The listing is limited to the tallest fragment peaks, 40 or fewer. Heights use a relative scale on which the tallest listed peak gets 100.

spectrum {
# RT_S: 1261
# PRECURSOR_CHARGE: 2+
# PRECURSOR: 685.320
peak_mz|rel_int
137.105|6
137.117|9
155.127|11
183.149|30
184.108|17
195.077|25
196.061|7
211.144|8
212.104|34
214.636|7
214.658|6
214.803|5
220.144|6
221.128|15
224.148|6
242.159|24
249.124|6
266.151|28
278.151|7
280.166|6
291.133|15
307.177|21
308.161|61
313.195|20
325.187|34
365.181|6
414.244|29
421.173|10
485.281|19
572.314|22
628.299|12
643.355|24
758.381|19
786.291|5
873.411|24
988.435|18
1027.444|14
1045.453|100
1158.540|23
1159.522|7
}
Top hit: NPLGDDDASATASK[Label:13C(6)15N(2)], near certain, 99%
Formula: C48[13C]6H88N14[15N]2O25; Calculated monoisotopic mass: 1368.6249 Da; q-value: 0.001; Taxon: Mus musculus; Neutral mass: 1368.625 Da
Fragment ions:
| m/z | ion |
|---|---|
| 137.117 | y1-H2O |
| 155.127 | y1 |
| 183.149 | int PL-CO |
| 184.108 | a2 |
| 195.077 | b2-NH3 |
| 211.144 | int PL |
| 212.104 | b2 |
| 224.148 | y2-H2O |
| 242.159 | y2 |
| 307.177 | b3-H2O |
| 308.161 | b3-NH3 |
| 313.195 | y3 |
| 325.187 | b3 |
| 365.181 | b4-NH3 |
| 414.244 | y4 |
| 485.281 | y5 |
| 572.314 | y6 |
| 628.299 | y13^2 |
| 643.355 | y7 |
| 758.381 | y8 |
| 873.411 | y9 |
| 988.435 | y10 |
| 1027.444 | y11-H2O |
| 1045.453 | y11 |
| 1158.540 | y12 |

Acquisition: Organisms in this study: Bos taurus and Mus musculus. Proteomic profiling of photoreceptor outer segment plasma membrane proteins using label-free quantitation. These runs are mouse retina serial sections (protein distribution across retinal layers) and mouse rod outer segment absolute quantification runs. The proteins underwent trypsin digestion. Instrument: Q Exactive HF (fragmentation by HCD).